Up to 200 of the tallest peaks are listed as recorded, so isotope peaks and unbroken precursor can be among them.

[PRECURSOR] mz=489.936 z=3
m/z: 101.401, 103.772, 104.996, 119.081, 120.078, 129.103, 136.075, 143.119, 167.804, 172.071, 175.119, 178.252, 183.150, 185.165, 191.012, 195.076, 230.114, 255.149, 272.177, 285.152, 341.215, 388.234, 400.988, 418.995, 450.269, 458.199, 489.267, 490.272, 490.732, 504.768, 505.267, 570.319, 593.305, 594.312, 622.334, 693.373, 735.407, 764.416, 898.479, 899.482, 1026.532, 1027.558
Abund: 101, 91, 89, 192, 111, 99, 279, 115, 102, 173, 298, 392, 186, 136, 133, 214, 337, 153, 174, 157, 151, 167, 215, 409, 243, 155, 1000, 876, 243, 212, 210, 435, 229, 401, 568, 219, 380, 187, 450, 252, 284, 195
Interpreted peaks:
mz,ion
175.12,y1
622.33,y5
735.41,y6
898.48,y7
1026.53,y8
230.11,b2
570.32,b5
504.77,y8-H2O^2+
120.08,immonium F
136.08,immonium Y
505.27,y8-H2O^2+ isotope
899.48,y7 isotope
Proposed peptide: TQVLQYLGDKFR (confidence 0.99)
Modified residues: none
Explained intensity: 35%
Backbone bonds with an ion: 6 of 11
Residues the ladder does not order: T1-Q2, V3-L4, G8-F11

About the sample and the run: Digestion: trypsin. The technique used to fragment the peptides was HCD.